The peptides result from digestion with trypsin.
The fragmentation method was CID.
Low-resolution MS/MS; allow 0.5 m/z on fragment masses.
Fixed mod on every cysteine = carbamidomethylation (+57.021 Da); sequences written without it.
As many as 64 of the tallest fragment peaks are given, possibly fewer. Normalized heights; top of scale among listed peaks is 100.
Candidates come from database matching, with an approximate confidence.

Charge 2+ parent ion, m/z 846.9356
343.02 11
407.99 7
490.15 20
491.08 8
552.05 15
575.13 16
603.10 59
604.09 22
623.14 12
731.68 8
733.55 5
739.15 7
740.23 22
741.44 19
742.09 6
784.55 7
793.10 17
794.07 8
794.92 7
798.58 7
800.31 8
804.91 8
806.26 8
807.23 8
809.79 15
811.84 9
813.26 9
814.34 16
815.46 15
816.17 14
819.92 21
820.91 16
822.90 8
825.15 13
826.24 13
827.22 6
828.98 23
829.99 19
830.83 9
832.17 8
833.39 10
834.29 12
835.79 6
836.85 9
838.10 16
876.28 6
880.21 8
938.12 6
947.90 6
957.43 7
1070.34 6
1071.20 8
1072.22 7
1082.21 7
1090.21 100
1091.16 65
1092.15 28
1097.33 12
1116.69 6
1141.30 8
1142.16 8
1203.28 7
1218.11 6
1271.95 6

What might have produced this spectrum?
DVQFLPISGLAGSNM[+15.9949]K
Assignment confidence: firm

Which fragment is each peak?
1090.21 is y11, 1091.16 is y11 M+1, 603.10 is b5, 604.09 is b5 M+1, 490.15 is b4, 793.10 is y8, 575.13 is a5, 838.10 is prec-H2O++, 552.05 is y5, 623.14 is y6, 343.02 is b3, 813.26 is b7, 491.08 is b4 M+1, 880.21 is y9, 1141.30 is b11, 794.07 is y8 M+1, 407.99 is y3, 957.43 is b9, 1203.28 is y12, 1070.34 is b10

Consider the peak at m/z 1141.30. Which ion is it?
The annotation at m/z 1141.30 is b11, which stands for the first 11 residues (DVQFLPISGLA), charge 1+.